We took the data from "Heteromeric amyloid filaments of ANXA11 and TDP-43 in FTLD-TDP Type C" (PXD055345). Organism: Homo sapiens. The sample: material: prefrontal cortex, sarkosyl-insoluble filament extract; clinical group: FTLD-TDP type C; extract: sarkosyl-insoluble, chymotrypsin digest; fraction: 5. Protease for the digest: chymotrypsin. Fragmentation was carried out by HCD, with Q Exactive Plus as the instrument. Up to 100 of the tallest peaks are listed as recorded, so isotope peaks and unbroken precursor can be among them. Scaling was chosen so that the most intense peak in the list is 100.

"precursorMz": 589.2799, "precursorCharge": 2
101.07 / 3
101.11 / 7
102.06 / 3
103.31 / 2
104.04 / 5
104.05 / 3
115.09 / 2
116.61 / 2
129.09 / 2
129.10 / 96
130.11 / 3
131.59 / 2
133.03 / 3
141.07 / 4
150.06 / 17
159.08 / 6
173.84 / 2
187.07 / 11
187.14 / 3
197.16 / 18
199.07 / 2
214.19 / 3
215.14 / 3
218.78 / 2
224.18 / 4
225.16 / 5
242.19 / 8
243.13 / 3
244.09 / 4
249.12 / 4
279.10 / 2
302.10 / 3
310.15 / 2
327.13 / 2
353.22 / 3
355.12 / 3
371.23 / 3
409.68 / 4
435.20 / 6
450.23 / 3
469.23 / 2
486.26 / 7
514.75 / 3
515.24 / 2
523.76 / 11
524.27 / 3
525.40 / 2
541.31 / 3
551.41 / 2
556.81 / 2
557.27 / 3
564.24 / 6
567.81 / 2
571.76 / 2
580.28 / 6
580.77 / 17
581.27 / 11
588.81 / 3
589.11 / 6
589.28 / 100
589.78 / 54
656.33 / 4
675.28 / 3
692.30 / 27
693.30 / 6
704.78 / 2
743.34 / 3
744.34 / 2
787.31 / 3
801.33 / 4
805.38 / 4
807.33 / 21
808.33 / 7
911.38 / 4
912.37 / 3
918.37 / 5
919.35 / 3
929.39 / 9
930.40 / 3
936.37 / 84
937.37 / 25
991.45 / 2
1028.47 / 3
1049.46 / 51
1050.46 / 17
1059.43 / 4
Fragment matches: y1 150.06, y2 279.10, y3 435.20, y4 564.24, y5 692.30, y6 807.33, y7 936.37, y8 1049.46, b2 242.19, b3 371.23, b4 486.26, b7^2 450.23, b8^2 514.75, y5-NH3 675.28, y7-NH3 919.35, b2-H2O 224.18, b2-NH3 225.16, b3-H2O 353.22, b4-NH3 469.23, a1 101.11, a2 214.19, p-H2O^2 580.28, p-NH3^2 580.77, p^2 589.28, int IE-CO 215.14, int IE 243.13, int DQ 244.09, Q immonium 101.07, E immonium 102.06, M immonium 104.05, p-NH3^2 13C 581.27, p^2 13C 589.78, y5 13C 693.30, y6 13C 808.33, y7 13C 937.37, y8 13C 1050.46
Putative IDs:
1) KIEDQEREM	confident, 99%
Mods: none
Formula: C47H80N14O19S
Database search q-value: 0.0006
Source protein: Kinesin heavy chain isoform 5C (KIF5C, O60282)
Location: 757-765
Organism: Homo sapiens
Neutral mass: 1176.545 Da
Stretches of unproven order: none